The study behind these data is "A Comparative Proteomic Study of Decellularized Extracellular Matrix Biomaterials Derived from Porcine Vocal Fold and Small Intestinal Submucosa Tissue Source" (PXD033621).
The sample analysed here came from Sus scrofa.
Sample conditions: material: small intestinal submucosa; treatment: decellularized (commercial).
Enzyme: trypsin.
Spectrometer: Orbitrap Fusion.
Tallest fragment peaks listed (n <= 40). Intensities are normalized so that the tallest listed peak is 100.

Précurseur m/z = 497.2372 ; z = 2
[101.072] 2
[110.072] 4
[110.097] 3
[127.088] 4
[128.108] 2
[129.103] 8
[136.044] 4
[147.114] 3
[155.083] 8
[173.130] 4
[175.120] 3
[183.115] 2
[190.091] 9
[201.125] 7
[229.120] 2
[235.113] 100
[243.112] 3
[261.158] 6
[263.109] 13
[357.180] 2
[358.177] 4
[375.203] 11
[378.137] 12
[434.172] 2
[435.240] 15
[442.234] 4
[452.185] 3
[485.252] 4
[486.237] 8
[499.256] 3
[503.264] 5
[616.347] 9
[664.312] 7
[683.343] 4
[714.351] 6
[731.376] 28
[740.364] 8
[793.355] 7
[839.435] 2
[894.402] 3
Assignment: VTEGGDPYR
Assignment confidence: 90%
Could also be: nothing close
Modifications: none
Chemical formula: C42H64N12O16
Bonds covered: 5 of 8
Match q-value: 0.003
Measured neutral mass: 992.460 Da
Order not fixed by the main ion series: G4-D6, P7-Y8
Interpreted peaks: 175.120 = y1+, 435.240 = y3+, 664.312 = y6+, 793.355 = y7+, 894.402 = y8+, 201.125 = b2+, 183.115 = b2-H2O+, 173.130 = a2+